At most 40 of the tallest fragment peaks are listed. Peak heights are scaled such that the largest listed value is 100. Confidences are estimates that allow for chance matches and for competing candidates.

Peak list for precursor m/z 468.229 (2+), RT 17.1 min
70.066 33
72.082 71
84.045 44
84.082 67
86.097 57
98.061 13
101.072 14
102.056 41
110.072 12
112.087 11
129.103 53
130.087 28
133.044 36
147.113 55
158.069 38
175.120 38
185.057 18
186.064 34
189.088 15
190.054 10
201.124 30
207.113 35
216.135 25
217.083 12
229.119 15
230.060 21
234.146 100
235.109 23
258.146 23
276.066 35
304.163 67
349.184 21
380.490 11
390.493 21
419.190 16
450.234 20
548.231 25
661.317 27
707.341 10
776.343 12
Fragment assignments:
- y1 +K, 147.11
- y6, 707.34
- b2 +VE, 229.12
- y1-H2O, 129.10
- y1-NH3, 130.09
- a2, 201.12
- Imm-V, 72.08
- Imm-E-H2O, 84.05
- Imm-K-NH3, 84.08
- Imm-L/I, 86.10
- Imm-E, 102.06
- Imm-C(cam), 133.04
Putative IDs:
1. VEESC(cam)AIK, 50%
2. DIVAGDMSK, 10%
3. other, 40%
Different peptides fit this precursor.
Precursor neutral mass: 934.443 Da
Likely co-fragmented peptide: C(cam)DLEDER [z=2] - y1 175.12, b2 276.07, y2 304.16, y3 419.19, y4 548.23, y5 661.32, y6 776.34

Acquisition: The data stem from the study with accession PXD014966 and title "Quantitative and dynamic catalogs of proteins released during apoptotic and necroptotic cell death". Organism: Homo sapiens. The sample: time: 7 h; method: label-free. The proteins were cleaved with trypsin. Precursor fragmentation: HCD.